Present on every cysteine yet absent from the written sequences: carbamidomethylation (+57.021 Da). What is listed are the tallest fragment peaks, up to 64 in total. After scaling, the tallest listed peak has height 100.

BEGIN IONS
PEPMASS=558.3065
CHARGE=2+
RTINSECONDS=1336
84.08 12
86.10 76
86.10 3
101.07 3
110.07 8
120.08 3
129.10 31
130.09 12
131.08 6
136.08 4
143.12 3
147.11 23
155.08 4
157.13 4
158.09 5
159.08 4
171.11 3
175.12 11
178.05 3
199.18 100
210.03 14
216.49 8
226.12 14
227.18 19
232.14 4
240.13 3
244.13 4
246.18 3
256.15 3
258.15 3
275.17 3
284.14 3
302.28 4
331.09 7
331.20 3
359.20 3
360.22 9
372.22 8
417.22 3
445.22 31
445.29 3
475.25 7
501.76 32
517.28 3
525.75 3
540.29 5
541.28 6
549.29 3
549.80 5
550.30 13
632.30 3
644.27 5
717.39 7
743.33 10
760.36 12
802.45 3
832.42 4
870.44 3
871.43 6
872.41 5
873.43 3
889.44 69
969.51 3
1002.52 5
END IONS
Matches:
1. LIGDNKDNVK (50%)
2. LLGDNKDNVK (50%)
I/L variants: identical fragment masses.
Measured neutral mass: 1114.598 Da
Identified fragments for the leading candidate:
147.11,y1
246.18,y2
360.22,y3
475.25,y4
717.39,y6
359.20,y6++
832.42,y7
889.44,y8
445.22,y8++
1002.52,y9
501.76,y9++
227.18,b2
870.44,b8
969.51,b9
129.10,y1-H2O
130.09,y1-NH3
871.43,y8-H2O
872.41,y8-NH3
199.18,a2
549.80,parent-NH3++
143.12,IG-CO internal
171.11,IG internal
244.13,KD internal
84.08,imm(K-NH3)
86.10,imm(L/I)

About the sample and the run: Species sampled: Ectocarpus siliculosus. Recorded for this sample: strain: Ec32; material: histones from isolated nuclei; extract: acid-extracted histones, SDS-PAGE gel band, protease digest. The proteins had been digested by trypsin. Peptides were fragmented with HCD and the spectra were recorded on Q Exactive HF-X.